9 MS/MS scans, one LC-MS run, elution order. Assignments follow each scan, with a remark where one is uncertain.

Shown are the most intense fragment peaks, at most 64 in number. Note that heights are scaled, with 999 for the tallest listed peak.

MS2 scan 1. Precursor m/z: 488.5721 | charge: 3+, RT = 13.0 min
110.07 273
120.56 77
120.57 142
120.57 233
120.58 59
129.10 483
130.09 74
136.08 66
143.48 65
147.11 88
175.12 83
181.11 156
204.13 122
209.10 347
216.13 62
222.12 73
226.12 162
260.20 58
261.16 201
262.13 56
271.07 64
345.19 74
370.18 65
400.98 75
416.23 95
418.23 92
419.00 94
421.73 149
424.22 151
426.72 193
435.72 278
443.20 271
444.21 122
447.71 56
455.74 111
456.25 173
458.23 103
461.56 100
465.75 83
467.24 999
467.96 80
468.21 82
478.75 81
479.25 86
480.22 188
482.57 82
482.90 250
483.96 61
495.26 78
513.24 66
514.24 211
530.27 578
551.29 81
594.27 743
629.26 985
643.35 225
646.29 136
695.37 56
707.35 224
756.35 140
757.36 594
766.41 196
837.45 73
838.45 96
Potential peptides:
- (+57.02)-RNDADKINAM(+15.99)SR - weak, 55%
- RND(+57.02)ADKINAM(+15.99)SR - very weak, 15%
Annotated peaks (first sequence):
175.12  y1
345.19  y3-CH4SO
370.18  b6-H2O++
416.23  y4-CH4SO
418.23  y7++
426.72  b7-H2O++
435.72  b7++
443.20  b3
467.24  p-CH4SO+++
480.22  y4
482.57  p-H2O+++
482.90  p-NH3+++
514.24  b4
530.27  y5-CH4SO
594.27  y5
629.26  b5
643.35  y6-CH4SO
707.35  y6
757.36  b6

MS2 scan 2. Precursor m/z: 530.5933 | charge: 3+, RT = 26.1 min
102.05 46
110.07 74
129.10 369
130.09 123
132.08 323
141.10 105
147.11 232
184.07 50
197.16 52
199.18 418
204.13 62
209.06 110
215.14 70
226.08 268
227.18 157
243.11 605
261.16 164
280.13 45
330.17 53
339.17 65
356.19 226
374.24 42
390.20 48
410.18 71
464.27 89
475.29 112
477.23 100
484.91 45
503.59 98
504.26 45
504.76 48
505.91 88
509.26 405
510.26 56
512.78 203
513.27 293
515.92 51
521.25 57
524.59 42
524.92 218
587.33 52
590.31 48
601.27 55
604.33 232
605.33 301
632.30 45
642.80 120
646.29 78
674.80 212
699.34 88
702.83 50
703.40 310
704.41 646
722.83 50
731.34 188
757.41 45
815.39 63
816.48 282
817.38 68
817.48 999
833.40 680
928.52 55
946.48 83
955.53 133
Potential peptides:
- KLSELE(+57.02)HM(+15.99)C(+57.02)LEK - very weak, 20%
- KLSE(+57.02)LEHM(+15.99)C(+57.02)LEK - very weak, 15%
- KLSELEH(+57.02)M(+15.99)C(+57.02)LEK - very weak, 5%
Annotated peaks (first sequence):
102.05  E immonium
110.07  H immonium
129.10  y1-H2O
130.09  y1-NH3
147.11  y1
509.26  p-CH4SO+++
524.59  p-H2O+++
524.92  p-NH3+++
601.27  b9++
642.80  y10-CH4SO++
674.80  y10++
699.34  y11-CH4SO++
731.34  y11++
757.41  b6

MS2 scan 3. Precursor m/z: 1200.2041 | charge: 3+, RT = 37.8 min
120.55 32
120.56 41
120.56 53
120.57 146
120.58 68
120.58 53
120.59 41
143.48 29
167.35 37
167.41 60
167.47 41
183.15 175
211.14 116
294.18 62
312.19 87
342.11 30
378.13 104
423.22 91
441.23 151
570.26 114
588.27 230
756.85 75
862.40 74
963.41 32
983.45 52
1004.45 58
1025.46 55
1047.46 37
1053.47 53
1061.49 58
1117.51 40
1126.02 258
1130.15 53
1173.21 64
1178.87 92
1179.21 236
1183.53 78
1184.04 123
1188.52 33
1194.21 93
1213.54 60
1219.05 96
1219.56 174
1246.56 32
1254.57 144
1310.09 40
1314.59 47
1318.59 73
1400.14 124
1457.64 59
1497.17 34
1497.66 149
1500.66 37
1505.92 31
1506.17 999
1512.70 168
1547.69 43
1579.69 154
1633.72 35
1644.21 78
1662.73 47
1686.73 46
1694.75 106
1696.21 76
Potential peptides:
- (+26.02)-ALTEM(+15.99)PDYQAADERPNNQPTTSTYGTANTENR - strong, 85%
Mods: an acetaldehyde adduct on the N-terminus and oxidation on M5
Matched intensity: 82%
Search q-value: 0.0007
Protein match: Condensin complex subunit dpy-26 (dpy-26, G5EGE9)
Species: Caenorhabditis elegans
Order not shown by the fragments: A1-L2, P15-Q18, P19-T20, S22-T23, G25-R32
Annotated peaks:
183.15  a2
211.14  b2
294.18  b3-H2O
312.19  b3
378.13  int. TEM(+15.99)
423.22  b4-H2O
441.23  b4
570.26  b5-H2O
588.27  b5
756.85  y14++
862.40  y8
963.41  b8
983.45  y18++
1025.46  y9
1061.49  y19++
1117.51  y20-NH3++
1126.02  y20++
1130.15  y30+++
1178.87  p-CH4SO+++
1179.21  p-CH4SO+++ isotope
1183.53  y21++
1184.04  y21++ isotope
1194.21  p-H2O+++
1213.54  y11
1219.05  y22++
1219.56  y22++ isotope
1254.57  y23++
1310.09  y24-NH3++
1314.59  y12
1318.59  y24++
1400.14  y25++
1457.64  y26++
1497.17  y27-H2O++
1497.66  y27-NH3++
1506.17  y27++
1512.70  y14
1547.69  y28-CH4SO++
1579.69  y28++
1633.72  b14
1644.21  y29++
1662.73  y30-CH4SO++
1694.75  y30++

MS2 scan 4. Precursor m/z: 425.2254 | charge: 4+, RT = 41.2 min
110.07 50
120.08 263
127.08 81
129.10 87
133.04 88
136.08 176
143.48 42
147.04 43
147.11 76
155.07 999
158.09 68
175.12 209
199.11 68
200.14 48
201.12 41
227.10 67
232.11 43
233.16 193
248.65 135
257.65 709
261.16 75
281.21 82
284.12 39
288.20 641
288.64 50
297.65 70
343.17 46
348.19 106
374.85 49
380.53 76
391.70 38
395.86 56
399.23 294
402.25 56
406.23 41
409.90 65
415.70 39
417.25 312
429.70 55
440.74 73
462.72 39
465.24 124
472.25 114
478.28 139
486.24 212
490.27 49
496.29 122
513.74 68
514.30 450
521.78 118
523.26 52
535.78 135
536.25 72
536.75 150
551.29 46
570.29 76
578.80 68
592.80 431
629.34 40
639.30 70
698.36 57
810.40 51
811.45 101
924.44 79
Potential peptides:
- LFDKIH(+57.02)C(+57.02)VNPEIR - very weak, 25%
- LFDK(+57.02)IHC(+57.02)VNPEIR - very weak, 25%
- (+57.02)-LFDKIHC(+57.02)VNPEIR - very weak, 10%
- LFD(+57.02)KIHC(+57.02)VNPEIR - very weak, 10%
Annotated peaks (first sequence):
110.07  H immonium
120.08  F immonium
133.04  C(cam) immonium
158.09  y1-NH3
175.12  y1
199.11  int. PE-CO
227.10  int. PE
233.16  a2
248.65  y4-H2O++
257.65  y4++
261.16  b2
288.20  y2
348.19  a3
399.23  y3-H2O
406.23  b6++
417.25  y3
486.24  b7++
496.29  y4-H2O
514.30  y4
535.78  b8++
551.29  int. DKIH(+57.02)
592.80  b9++
811.45  b6

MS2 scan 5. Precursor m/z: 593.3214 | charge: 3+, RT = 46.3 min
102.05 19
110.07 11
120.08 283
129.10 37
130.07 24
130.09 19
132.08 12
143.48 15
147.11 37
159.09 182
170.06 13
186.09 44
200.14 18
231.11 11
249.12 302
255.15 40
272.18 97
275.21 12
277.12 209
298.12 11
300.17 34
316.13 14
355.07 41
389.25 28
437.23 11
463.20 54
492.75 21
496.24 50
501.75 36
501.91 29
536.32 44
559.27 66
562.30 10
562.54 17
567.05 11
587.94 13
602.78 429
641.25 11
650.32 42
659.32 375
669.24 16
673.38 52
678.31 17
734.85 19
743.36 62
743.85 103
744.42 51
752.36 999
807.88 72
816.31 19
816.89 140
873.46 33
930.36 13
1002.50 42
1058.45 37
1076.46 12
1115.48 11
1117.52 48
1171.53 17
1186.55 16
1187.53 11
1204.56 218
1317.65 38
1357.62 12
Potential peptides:
- THFHH(+57.02)NQFIIVSLK - very weak, 10%
- THFH(+57.02)HNQFIIVSLK - very weak, 10%
- TH(+57.02)FHHNQFIIVSLK - very weak, 10%
Annotated peaks (first sequence):
110.07  H immonium
120.08  F immonium
129.10  y1-H2O
130.09  y1-NH3
147.11  y1

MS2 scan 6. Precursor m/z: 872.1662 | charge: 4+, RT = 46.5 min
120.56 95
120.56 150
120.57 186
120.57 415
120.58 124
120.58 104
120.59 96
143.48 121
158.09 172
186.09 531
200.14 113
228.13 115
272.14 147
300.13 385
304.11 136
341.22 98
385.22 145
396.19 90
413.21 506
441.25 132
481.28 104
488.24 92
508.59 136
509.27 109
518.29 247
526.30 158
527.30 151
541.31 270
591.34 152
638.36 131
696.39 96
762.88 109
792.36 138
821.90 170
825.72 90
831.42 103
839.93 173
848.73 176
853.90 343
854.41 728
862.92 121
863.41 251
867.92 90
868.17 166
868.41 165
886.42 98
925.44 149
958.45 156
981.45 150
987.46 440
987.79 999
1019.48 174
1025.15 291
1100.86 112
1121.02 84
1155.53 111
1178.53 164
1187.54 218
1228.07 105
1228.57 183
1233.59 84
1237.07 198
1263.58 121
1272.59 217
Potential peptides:
- NANLISTDIAVDNDVNM(+15.99)EEDDKP(+15.99)GPSRPATVR - very weak, 30%
Annotated peaks:
158.09  a2
186.09  b2
200.14  int. NL-CO
228.13  int. NL
272.14  a3
300.13  b3
304.11  int. STD
341.22  int. NLI
385.22  y7-NH3++
396.19  b4-NH3
413.21  b4
509.27  b5-NH3
518.29  y10-H2O++
526.30  b5
527.30  y10++
591.34  y11++
848.73  y23+++
867.92  p-NH3++++
868.17  p-NH3++++ isotope
868.41  p-NH3++++ 2nd isotope
886.42  y24+++
958.45  y26+++
987.46  y27+++
987.79  y27+++ isotope
1025.15  y28+++
1100.86  y30+++
1121.02  y20-H2O++
1155.53  y21-CH4SO++
1178.53  y21-H2O++
1187.54  y21++
1228.07  y22-H2O++
1228.57  y22-H2O++ isotope
1237.07  y22++
1263.58  y23-H2O++
1272.59  y23++

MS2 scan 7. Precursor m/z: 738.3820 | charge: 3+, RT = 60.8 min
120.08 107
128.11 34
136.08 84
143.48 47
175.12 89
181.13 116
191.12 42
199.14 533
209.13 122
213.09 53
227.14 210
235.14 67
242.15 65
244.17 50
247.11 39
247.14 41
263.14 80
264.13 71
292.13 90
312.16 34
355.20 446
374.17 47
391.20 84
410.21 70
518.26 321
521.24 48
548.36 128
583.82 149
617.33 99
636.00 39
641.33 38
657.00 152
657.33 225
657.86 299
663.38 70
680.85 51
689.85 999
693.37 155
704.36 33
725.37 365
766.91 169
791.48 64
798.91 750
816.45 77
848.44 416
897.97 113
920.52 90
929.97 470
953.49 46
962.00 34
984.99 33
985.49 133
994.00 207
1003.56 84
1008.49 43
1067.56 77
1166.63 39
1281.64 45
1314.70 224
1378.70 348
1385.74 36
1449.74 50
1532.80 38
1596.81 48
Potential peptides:
- (+42.01)-AIQYVFAPDVM(+15.99)EKDFLLR - moderate, 80%
Annotated peaks:
120.08  F immonium
136.08  Y immonium
175.12  y1
199.14  a2
209.13  b2-H2O
213.09  int. PD
227.14  b2
235.14  int. YV-CO
242.15  int. IQ
247.14  int. VF
263.14  int. YV
264.13  int. QY-CO
292.13  int. QY
312.16  int. PDV
355.20  b3
391.20  int. QYV
410.21  int. YVF
518.26  b4
548.36  y4
583.82  y9++
617.33  b5
641.33  y10++
657.86  y11-CH4SO++
663.38  y5
680.85  y11-H2O++
689.85  y11++
693.37  y12-CH4SO++
725.37  y12++
766.91  y13-CH4SO++
791.48  y6
798.91  y13++
816.45  y14-CH4SO++
848.44  y14++
897.97  y15-CH4SO++
920.52  y7
929.97  y15++
962.00  y16-CH4SO++
984.99  y16-H2O++
985.49  y16-NH3++
994.00  y16++
1003.56  y8-CH4SO
1067.56  y8
1166.63  y9
1281.64  y10
1314.70  y11-CH4SO
1378.70  y11
1385.74  y12-CH4SO
1449.74  y12
1532.80  y13-CH4SO
1596.81  y13

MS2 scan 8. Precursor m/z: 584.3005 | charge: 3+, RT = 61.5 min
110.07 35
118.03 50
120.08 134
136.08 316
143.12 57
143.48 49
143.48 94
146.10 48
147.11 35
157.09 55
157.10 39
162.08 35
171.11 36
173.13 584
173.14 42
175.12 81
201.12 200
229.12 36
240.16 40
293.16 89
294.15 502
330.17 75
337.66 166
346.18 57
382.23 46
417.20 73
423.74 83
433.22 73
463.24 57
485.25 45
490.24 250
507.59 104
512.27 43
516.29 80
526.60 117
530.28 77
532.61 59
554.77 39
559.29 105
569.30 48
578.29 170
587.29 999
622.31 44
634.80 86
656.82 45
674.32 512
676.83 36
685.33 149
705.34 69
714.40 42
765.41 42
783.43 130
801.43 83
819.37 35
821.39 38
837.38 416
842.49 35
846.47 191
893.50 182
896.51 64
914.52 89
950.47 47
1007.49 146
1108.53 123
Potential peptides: none found

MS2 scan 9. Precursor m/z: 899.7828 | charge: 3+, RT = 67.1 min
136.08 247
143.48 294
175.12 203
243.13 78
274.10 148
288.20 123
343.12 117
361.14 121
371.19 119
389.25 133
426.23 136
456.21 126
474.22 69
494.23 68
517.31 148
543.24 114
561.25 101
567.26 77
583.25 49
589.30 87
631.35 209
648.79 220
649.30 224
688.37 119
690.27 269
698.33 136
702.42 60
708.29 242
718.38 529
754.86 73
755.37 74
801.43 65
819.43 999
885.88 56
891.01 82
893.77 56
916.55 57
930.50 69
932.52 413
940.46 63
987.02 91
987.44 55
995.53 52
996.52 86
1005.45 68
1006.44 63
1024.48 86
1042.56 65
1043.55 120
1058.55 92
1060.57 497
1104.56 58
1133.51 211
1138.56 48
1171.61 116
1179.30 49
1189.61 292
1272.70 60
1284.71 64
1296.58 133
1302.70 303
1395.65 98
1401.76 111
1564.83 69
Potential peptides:
- TD(+57.02)SLSM(+15.99)PSIQYVLEQLTSNQTLR - weak, 60%
- (+57.02)-TDSLSM(+15.99)PSIQYVLEQLTSNQTLR - very weak, 5%
Annotated peaks (first sequence):
136.08  Y immonium
175.12  y1
243.13  int. LE
274.10  b2
288.20  y2
343.12  b3-H2O
361.14  b3
371.19  int. LEQ
389.25  y3
426.23  int. PSIQ
456.21  b4-H2O
474.22  b4
517.31  y4
543.24  b5-H2O
561.25  b5
589.30  int. PSIQY
631.35  y5
688.37  int. PSIQYV
690.27  b6-H2O
708.29  b6
718.38  y6
819.43  y7
932.52  y8
987.02  y17-NH3++
987.44  b9-H2O
995.53  y17++
1005.45  b9
1042.56  y9-H2O
1043.55  y9-NH3
1060.57  y9
1133.51  b10
1171.61  y10-H2O
1189.61  y10
1296.58  b11
1302.70  y11
1395.65  b12
1401.76  y12
1564.83  y13

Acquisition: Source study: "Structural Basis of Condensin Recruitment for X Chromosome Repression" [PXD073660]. Sample origin: Caenorhabditis elegans. Recombinant proteins cross-linked with 0.5 mM BS3, cross-linked bands excised from SDS-PAGE, in-gel trypsin digest; Vanquish Neo with 50 cm µPAC Neo column, 60 min gradient; Orbitrap Ascend DDA, stepped HCD. Conditions of this sample: treatment: BS3 cross-linking; dose: 0.5 mM BS3; extract: in-gel trypsin digest of cross-linked bands. Proteins were cut into peptides with trypsin. Spectrometer: Orbitrap Ascend.